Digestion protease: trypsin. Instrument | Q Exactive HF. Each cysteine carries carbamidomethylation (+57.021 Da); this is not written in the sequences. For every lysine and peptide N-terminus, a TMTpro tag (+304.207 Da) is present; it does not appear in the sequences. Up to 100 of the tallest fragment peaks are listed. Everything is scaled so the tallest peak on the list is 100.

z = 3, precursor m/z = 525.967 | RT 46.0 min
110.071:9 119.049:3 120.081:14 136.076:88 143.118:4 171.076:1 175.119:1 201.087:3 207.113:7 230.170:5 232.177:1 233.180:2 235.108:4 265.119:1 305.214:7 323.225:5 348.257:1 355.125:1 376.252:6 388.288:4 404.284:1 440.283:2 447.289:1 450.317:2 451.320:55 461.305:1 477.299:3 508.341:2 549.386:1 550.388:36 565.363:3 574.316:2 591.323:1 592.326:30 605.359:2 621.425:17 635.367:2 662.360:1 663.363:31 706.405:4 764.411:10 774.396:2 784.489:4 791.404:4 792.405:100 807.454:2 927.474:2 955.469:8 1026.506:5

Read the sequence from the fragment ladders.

Precursor record: m/z 525.967 | charge 3+ | neutral mass 1574.879 Da.

Here is the y series, read from the C-terminus and starting from water plus a proton (19.018):
y1 451.320: +432.302 = K(+304.21)
y2 550.388: +99.068 = V
y3 621.425: +71.037 = A
y4 784.489: +163.064 = Y
MH+ minus the last y ion: 791.40 = an unassigned stretch

With a proton (1.007) as the starting point, the b ladder from the N-terminus reads:
b1 376.252: +375.245 = A with the terminal +304.21
b2 477.299: +101.047 = T
b3 592.326: +115.027 = D
b4 663.363: +71.037 = A
b5 792.405: +129.042 = E
b6 955.469: +163.064 = Y
b7 1026.506: +71.037 = A
Going from the last b ion to the whole peptide (MH+ minus water): 531.37 = a gap, perhaps K(+304.21) + V

It matches ATDAEYAVK, which is 1574.880 Da by calculation.

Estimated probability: 0.99
What each peak is: 451.320 [y1], 550.388 [y2], 621.425 [y3], 784.489 [y4], 376.252 [b1], 477.299 [b2], 592.326 [b3], 663.363 [b4], 792.405 [b5], 955.469 [b6], 1026.506 [b7], 574.316 [b3-H2O], 774.396 [b5-H2O], 348.257 [a1], 635.367 [a4], 764.411 [a5], 927.474 [a6], 201.087 [internal-AE], 207.113 [internal-YA-CO], 235.108 [internal-YA], 136.076 [immonium Y], 305.214 [tag ion]